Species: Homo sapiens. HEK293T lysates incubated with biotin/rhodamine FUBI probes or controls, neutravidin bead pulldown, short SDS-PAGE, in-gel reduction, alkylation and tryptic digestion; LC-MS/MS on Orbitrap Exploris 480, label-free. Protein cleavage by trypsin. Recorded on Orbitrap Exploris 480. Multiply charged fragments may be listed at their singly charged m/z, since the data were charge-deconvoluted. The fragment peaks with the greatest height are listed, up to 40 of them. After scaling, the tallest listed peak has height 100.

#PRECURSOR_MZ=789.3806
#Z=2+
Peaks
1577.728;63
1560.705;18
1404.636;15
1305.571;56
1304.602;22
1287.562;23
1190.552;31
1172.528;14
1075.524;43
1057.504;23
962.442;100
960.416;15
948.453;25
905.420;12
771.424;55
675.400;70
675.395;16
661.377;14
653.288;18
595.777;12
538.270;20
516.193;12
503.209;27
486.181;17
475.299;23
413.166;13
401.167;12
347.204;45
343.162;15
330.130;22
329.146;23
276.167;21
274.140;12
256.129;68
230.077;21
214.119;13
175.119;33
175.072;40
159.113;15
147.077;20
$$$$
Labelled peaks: no assignments
Top hit: unknown
Observed mass: 1576.747 Da